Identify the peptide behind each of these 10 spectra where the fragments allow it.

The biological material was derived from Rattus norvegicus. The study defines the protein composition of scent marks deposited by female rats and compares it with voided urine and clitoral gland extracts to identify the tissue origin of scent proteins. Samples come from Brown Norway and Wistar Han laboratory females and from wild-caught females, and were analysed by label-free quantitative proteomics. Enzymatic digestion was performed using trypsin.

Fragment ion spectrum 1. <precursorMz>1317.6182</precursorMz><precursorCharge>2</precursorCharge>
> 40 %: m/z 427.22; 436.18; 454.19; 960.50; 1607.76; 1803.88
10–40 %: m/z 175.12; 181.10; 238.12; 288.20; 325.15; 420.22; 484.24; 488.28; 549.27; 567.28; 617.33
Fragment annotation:
* 175.12 = y1+
* 288.20 = y2+
* 488.28 = y4+
* 617.33 = y5+
* 960.50 = y8+
* 1607.76 = y14+
* 1803.88 = y16+
* 454.19 = b5-H2O+
* 567.28 = b6-H2O+
* 427.22 = internal-PTLD
* 436.18 = internal-SSFN
Likeliest peptide: ESGPTLDMPVPSSFNDITQ[Deamidated]EAELR
P(correct): 85%
Other candidates: -
Modifications: deamidation on Q19; Chemical formula: C112H176N28O43S; Calculated monoisotopic mass: 2633.2167 Da; Precursor error: +2.0 ppm; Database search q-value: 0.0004; Order not fixed by the main ion series: E1-M8, P9-V10, P11-D16, I17-Q19, A21-E22

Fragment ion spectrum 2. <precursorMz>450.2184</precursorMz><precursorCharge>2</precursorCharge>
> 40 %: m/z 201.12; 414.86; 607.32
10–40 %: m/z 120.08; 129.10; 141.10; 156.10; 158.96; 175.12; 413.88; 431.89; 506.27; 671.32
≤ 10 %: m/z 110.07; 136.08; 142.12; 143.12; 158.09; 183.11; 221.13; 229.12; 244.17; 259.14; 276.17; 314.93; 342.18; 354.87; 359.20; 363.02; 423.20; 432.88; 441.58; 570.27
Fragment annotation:
* 175.12 = y1+
* 276.17 = y2+
* 423.20 = y3+
* 570.27 = y4+
* 671.32 = y5+
* 229.12 = b2+
* 158.09 = y1-NH3+
* 259.14 = y2-NH3+
* 359.20 = y3-CH4SO+
* 506.27 = y4-CH4SO+
* 607.32 = y5-CH4SO+
* 201.12 = a2+
* 120.08 = immonium F
Likeliest peptide: DITFM[Oxidation]TR
P(correct): 99%
Other candidates: -
Modifications: oxidation on M5; Chemical formula: C38H62N10O13S; Calculated monoisotopic mass: 898.4219 Da; Precursor error: +0.4 ppm; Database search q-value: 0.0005; Order not fixed by the main ion series: D1-I2

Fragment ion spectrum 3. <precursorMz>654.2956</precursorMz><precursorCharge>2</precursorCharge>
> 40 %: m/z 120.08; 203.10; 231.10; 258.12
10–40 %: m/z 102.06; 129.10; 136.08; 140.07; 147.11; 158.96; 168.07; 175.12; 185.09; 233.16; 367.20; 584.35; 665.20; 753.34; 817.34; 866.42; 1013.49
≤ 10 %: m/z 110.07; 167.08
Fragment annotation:
* 147.11 = y1+
* 367.20 = y3+
* 817.34 = y7+
* 231.10 = b2+
* 129.10 = y1-H2O+
* 753.34 = y7-CH4SO+
* 866.42 = y8-CH4SO+
* 1013.49 = y9-CH4SO+
* 203.10 = a2+
* 102.06 = immonium E
* 120.08 = immonium F
* 136.08 = immonium Y
Likeliest peptide: TEFISSM[Oxidation]EGYK
P(correct): 80%
Other candidates: -

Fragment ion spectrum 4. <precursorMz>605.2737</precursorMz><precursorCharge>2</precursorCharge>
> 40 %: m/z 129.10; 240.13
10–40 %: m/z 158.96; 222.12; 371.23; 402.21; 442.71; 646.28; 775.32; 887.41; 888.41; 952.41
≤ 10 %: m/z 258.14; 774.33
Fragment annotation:
* 952.41 = y8+
* 258.14 = b2+
* 240.13 = b2-H2O+
Likeliest peptide: KEGSSHNWQH
P(correct): 60%
Other candidates: -

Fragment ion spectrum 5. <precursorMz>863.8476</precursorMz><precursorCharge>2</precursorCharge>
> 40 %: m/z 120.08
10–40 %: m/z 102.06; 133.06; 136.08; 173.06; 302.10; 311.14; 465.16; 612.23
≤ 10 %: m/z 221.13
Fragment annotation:
* 133.06 = y1+
* 173.06 = b2+
* 302.10 = b3+
* 465.16 = b4+
* 612.23 = b5+
* 311.14 = internal-YF
* 102.06 = immonium E
* 120.08 = immonium F
* 136.08 = immonium Y
Likeliest peptide: DGEYFVEYDGGNTFN
P(correct): 90%
Other candidates: -
Modifications: none; Chemical formula: C77H99N17O29; Calculated monoisotopic mass: 1725.6795 Da; Precursor error: +0.7 ppm; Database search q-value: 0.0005; Order not fixed by the main ion series: D1-G2, V6-F14

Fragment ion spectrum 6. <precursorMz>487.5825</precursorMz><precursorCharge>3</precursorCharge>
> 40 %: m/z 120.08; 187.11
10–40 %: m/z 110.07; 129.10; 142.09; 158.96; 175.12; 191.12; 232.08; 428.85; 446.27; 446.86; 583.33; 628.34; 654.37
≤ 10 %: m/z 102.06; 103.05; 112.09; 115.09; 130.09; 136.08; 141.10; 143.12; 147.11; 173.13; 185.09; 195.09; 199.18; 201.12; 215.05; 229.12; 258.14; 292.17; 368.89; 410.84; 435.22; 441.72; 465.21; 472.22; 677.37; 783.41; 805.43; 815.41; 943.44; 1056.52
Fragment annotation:
* 175.12 = y1+
* 446.27 = y4+
* 583.33 = y5+
* 292.17 = y5++
* 654.37 = y6+
* 783.41 = y7+
* 943.44 = y8+
* 472.22 = y8++
* 1056.52 = y9+
* 195.09 = internal-HG
* 258.14 = internal-EK
* 102.06 = immonium E
* 110.07 = immonium H
* 112.09 = immonium R-NH3
* 120.08 = immonium F
Likeliest peptide: FEKLC[Carbamidomethyl]EAHGITR
P(correct): 75%
Other candidates: -

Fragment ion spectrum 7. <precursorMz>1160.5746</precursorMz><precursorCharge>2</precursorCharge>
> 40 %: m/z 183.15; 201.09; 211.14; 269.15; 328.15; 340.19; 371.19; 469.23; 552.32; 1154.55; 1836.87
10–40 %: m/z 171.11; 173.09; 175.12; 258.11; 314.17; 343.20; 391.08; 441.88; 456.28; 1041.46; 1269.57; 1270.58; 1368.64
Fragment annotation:
* 175.12 = y1+
* 552.32 = y4+
* 1041.46 = y8+
* 1154.55 = y9+
* 1269.57 = y10+
* 1368.64 = y11+
* 1836.87 = y15+
* 201.09 = b2+
* 314.17 = b3+
* 371.19 = b4+
* 173.09 = a2+
* 343.20 = a4+
* 171.11 = internal-LG
* 183.15 = internal-IP-CO
* 211.14 = internal-IP
* 340.19 = internal-PLE
* 469.23 = internal-PLEE
* 1270.58 = y10+ iso1
Likeliest peptide: AELGIPLEEVDLNEMN[Deamidated]YLTR
P(correct): 85%
Other candidates: AELGIPLEEVDLN[Deamidated]EMNYLTR (15%)
The site of the modification is ambiguous.
Modifications: deamidation on N16; Chemical formula: C101H162N24O36S; Calculated monoisotopic mass: 2319.1304 Da; Precursor error: +1.8 ppm; Order not fixed by the main ion series: A1-E2, P6-E9, N13-N16, Y17-T19

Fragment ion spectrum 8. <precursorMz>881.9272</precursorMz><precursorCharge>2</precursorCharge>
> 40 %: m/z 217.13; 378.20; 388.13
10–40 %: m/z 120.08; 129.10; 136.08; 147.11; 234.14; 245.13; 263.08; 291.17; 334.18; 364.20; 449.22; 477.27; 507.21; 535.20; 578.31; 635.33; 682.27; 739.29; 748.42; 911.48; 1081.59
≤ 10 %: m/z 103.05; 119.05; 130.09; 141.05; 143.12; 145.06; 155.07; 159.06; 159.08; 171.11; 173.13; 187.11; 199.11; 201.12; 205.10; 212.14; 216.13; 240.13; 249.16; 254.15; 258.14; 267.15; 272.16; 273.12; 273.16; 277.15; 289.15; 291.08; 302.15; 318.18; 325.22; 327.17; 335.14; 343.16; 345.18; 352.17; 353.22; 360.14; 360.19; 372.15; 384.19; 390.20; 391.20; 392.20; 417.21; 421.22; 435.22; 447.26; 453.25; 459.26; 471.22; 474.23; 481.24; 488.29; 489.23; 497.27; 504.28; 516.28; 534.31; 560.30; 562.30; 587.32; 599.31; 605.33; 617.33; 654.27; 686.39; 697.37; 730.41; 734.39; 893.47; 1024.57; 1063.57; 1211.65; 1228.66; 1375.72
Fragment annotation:
* 147.11 = y1+
* 234.14 = y2+
* 291.17 = y3+
* 378.20 = y4+
* 477.27 = y5+
* 578.31 = y6+
* 635.33 = y7+
* 748.42 = y8+
* 911.48 = y9+
* 1024.57 = y10+
* 1081.59 = y11+
* 1228.66 = y12+
* 1375.72 = y13+
* 291.08 = b2+
* 388.13 = b3+
* 535.20 = b4+
* 682.27 = b5+
* 739.29 = b6+
* 129.10 = y1-H2O+
* 130.09 = y1-NH3+
* 216.13 = y2-H2O+
* 273.16 = y3-H2O+
* 360.19 = y4-H2O+
* 459.26 = y5-H2O+
* 560.30 = y6-H2O+
* 617.33 = y7-H2O+
* 730.41 = y8-H2O+
* 893.47 = y9-H2O+
* 1063.57 = y11-H2O+
* 263.08 = a2+
* 360.14 = a3+
* 507.21 = a4+
* 654.27 = a5+
* 143.12 = internal-GL-CO
* 145.06 = internal-SG
* 159.08 = internal-GT
* 171.11 = internal-GL
* 173.13 = internal-TV-CO
* 187.11 = internal-VS
* 201.12 = internal-TV
* 205.10 = internal-FG
* 217.13 = internal-FP-CO
* 240.13 = internal-GTV-H2O
* 245.13 = internal-FP
* 249.16 = internal-LY-CO
* 254.15 = internal-LGT-H2O
* 258.14 = internal-GTV
* 272.16 = internal-LGT
* 277.15 = internal-LY
* 318.18 = internal-FGL
* 334.18 = internal-GLY
* 345.18 = internal-GTVS
* 352.17 = internal-FFG
* 392.20 = internal-FPF
* 435.22 = internal-YLGT
* 447.26 = internal-GLYL
* 449.22 = internal-PFFG
* 481.24 = internal-FGLY
* 562.30 = internal-PFFGL
* 120.08 = immonium F
* 136.08 = immonium Y
Likeliest peptide: C[Pyro-carbamidomethyl]FPFFGLYLGTVSGSK
P(correct): 75%
Other candidates: -

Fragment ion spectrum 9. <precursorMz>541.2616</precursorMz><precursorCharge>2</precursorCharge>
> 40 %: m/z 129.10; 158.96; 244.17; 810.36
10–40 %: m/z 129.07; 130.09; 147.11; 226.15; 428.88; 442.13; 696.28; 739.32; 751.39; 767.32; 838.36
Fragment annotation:
* 147.11 = y1+
* 244.17 = y2+
* 751.39 = y7+
* 129.07 = b2+
* 696.28 = b7+
* 767.32 = b8+
* 838.36 = b9+
* 129.10 = y1-H2O+
* 130.09 = y1-NH3+
* 226.15 = y2-H2O+
* 739.32 = a8+
* 810.36 = a9+
Likeliest peptide: AGSDTELAAPK, carrying a sodium ion in place of a proton (+21.982 Da) at an undetermined site
P(correct): 90%
Other candidates: -

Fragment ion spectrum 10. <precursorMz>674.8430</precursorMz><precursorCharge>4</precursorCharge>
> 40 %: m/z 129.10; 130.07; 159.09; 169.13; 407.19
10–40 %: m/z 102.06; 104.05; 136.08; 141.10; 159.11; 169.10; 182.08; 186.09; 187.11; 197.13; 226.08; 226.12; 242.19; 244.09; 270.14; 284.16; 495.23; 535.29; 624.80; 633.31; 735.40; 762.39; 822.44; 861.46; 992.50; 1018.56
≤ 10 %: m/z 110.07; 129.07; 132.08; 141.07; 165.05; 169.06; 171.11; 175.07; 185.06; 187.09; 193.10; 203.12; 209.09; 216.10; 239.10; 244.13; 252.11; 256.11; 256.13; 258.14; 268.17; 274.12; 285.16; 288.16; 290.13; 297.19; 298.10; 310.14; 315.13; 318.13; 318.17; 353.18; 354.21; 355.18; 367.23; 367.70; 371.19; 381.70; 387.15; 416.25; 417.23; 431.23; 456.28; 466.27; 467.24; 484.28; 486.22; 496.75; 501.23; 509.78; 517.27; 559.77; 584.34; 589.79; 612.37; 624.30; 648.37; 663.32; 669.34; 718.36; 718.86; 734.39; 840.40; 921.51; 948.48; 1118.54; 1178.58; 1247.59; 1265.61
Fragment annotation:
* 182.08 = y1+
* 239.10 = y2+
* 310.14 = y3+
* 407.19 = y4+
* 535.29 = y5+
* 648.37 = y6+
* 735.40 = y7+
* 822.44 = y8+
* 921.51 = y9+
* 1018.56 = y10+
* 509.78 = y10++
* 244.13 = b2+
* 495.23 = b4+
* 663.32 = b6+
* 762.39 = b7+
* 381.70 = b7++
* 861.46 = b8+
* 431.23 = b8++
* 992.50 = b9+
* 496.75 = b9++
* 1178.58 = b10+
* 589.79 = b10++
* 1265.61 = b11+
* 633.31 = b11++
* 718.36 = b13++
* 226.12 = b2-H2O+
* 1247.59 = b11-H2O+
* 624.30 = b11-H2O++
* 467.24 = a4+
* 734.39 = a7+
* 258.14 = internal-SVA
* 268.17 = internal-PAV
* 270.14 = internal-SSL-H2O
* 284.16 = internal-PVS
* 285.16 = internal-VAN
* 288.16 = internal-SSL
* 297.19 = internal-KPA
* 315.13 = internal-ANE
* 354.21 = internal-KPAG
* 367.23 = internal-PAVV
* 371.19 = internal-PVSS
* 416.25 = internal-SSLK
* 484.28 = internal-PVSSL
* 612.37 = internal-PVSSLK
* 102.06 = immonium E
* 104.05 = immonium M
* 110.07 = immonium H
* 136.08 = immonium Y
* 159.09 = immonium W
* 624.80 = b11-H2O++ iso1
* 718.86 = b13++ iso1
Likeliest peptide: DKNHPAVVMWSVANEPVSSLKPAGY
P(correct): 99%
Other candidates: -
Modifications: none; Chemical formula: C121H186N32O36S; Calculated monoisotopic mass: 2695.3428 Da; Precursor error: +0.0 ppm; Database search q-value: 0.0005; Order not fixed by the main ion series: D1-K2, N3-H4, P5-A6, V12-A13, N14-E15